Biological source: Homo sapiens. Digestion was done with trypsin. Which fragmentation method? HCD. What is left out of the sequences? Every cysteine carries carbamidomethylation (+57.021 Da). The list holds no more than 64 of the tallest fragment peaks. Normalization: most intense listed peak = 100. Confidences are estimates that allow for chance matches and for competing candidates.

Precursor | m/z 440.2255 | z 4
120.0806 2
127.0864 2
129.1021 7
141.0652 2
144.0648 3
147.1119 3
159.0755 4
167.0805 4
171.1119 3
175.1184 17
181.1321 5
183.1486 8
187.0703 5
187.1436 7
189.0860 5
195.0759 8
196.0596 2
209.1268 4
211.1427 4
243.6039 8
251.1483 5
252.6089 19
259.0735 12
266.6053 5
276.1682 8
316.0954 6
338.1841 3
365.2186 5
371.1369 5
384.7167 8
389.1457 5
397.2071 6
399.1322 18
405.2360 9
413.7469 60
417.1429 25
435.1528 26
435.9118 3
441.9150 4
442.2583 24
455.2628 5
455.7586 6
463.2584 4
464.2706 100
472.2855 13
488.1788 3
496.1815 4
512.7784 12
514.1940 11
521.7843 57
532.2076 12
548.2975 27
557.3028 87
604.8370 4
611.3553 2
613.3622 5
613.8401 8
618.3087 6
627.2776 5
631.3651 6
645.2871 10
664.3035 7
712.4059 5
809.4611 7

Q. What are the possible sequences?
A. EM[+15.9949]GTPLADTPTRPVTR, 0.99

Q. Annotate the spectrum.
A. y1 at 175.1184; y2 at 276.1682; y4 at 472.2855; y6++ at 365.2186; y7++ at 413.7469; y8++ at 464.2706; y9++ at 521.7843; y10++ at 557.3028; y11++ at 613.8401; y12+++ at 441.9150; b4 at 435.1528; b5 at 532.2076; b6 at 645.2871; y4-NH3 at 455.2628; y5-NH3 at 611.3553; y6-NH3 at 712.4059; y7-NH3 at 809.4611; y7-NH3++ at 405.2360; y8-NH3++ at 455.7586; y9-H2O++ at 512.7784; y10-H2O++ at 548.2975; y11-H2O++ at 604.8370; b2-H2O at 259.0735; b3-H2O at 316.0954; b4-H2O at 417.1429; b5-H2O at 514.1940; b6-H2O at 627.2776; GT-H2O internal at 141.0652; GT internal at 159.0755; PL-CO internal at 183.1486; AD internal at 187.0703; PL internal at 211.1427; PLAD internal at 397.2071

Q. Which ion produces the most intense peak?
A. At m/z 464.2706: y8++, corresponding to the last 8 residues (TPTRPVTR), charge 2+.

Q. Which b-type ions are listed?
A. b4, b5 and b6.

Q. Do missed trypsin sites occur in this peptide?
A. None were missed.